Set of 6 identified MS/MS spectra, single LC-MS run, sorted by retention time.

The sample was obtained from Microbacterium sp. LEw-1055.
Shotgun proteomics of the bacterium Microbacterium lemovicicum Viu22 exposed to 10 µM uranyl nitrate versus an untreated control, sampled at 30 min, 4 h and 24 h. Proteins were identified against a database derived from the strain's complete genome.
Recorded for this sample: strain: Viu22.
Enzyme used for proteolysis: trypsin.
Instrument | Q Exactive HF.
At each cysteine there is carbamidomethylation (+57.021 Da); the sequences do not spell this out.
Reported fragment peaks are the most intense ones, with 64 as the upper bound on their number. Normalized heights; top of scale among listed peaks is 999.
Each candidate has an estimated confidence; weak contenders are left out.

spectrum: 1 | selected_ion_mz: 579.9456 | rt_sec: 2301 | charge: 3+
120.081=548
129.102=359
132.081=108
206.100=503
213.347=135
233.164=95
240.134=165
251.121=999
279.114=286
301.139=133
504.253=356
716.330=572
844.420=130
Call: MFLSGASAEKPDSQNR
Confidence: strong, 90%
Calculated mass: 1736.8152 Da | Stretches of unproven order: M1-F2, L3-E9, P11-D12, S13-R16
Peak annotations:
m/z 120.081: imm. F
m/z 251.121: a2
m/z 279.114: b2
m/z 301.139: y5-18(2+)
m/z 504.253: y4
m/z 716.330: y6
m/z 844.420: y7

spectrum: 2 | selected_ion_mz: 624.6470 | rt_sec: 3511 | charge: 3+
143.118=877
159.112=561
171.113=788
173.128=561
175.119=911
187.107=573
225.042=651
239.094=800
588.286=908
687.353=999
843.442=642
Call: LGAQSLQSEDGVVFHER
Confidence: strong, 90%
Calculated mass: 1870.9173 Da | Stretches of unproven order: L1-G2, A3-D10, G11-V12, F14-E16
Peak annotations:
m/z 143.118: a2
m/z 171.113: b2
m/z 175.119: y1
m/z 588.286: y4
m/z 687.353: y5
m/z 843.442: y7

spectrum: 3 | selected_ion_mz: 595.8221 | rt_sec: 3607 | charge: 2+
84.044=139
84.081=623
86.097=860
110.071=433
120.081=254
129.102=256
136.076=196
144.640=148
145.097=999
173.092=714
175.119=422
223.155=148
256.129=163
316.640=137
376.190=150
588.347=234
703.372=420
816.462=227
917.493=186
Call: TATTLDVLSGGR
Confidence: very strong, 99%
Calculated mass: 1189.6303 Da | Stretches of unproven order: T1-A2, V7-L8, S9-G11
Peak annotations:
m/z 86.097: imm. L/I
m/z 145.097: a2
m/z 173.092: b2
m/z 175.119: y1
m/z 256.129: b3-18
m/z 376.190: y4
m/z 588.347: y6
m/z 703.372: y7
m/z 816.462: y8
m/z 917.493: y9

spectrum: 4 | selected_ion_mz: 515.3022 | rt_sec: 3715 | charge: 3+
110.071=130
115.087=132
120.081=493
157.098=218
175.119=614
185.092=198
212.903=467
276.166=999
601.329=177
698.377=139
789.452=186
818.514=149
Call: SPVVRPPLPPIDTR
Confidence: strong, 90%
Calculated mass: 1542.8882 Da | Stretches of unproven order: S1-P2, V3-L8, P10-D12
Peak annotations:
m/z 157.098: a2
m/z 175.119: y1
m/z 185.092: b2
m/z 276.166: y2
m/z 601.329: y5
m/z 698.377: y6

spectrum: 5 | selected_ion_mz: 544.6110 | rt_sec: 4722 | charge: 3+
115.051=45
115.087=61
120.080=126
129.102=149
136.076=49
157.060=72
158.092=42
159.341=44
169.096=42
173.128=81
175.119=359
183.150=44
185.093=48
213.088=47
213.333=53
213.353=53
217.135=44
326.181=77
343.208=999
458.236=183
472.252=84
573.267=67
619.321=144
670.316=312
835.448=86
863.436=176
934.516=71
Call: SLDRFPFVPDDPAR
Confidence: very strong, 99%
Calculated mass: 1630.8104 Da | Stretches of unproven order: S1-R4, P6-F7, P12-A13
Peak annotations:
m/z 120.080: imm. F
m/z 158.092: y1-17
m/z 169.096: internal PA
m/z 173.128: a2
m/z 175.119: y1
m/z 185.093: internal PD-28
m/z 213.088: internal PD
m/z 326.181: y3-17
m/z 343.208: y3
m/z 458.236: y4
m/z 472.252: b4
m/z 573.267: y5
m/z 619.321: b5
m/z 670.316: y6
m/z 835.448: a7
m/z 863.436: b7

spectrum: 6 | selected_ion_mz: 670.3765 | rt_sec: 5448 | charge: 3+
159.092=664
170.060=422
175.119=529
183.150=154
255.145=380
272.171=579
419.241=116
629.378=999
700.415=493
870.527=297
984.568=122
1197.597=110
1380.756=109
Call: WGALRPGTSVNGLAPLFPR
Confidence: strong, 90%
Calculated mass: 2008.1007 Da | Stretches of unproven order: W1-V10, G12-L13, P15-L16
Peak annotations:
m/z 159.092: imm. W
m/z 175.119: y1
m/z 255.145: y2-17
m/z 272.171: y2
m/z 419.241: y3
m/z 629.378: y5
m/z 700.415: y6
m/z 870.527: y8
m/z 984.568: y9
m/z 1380.756: b14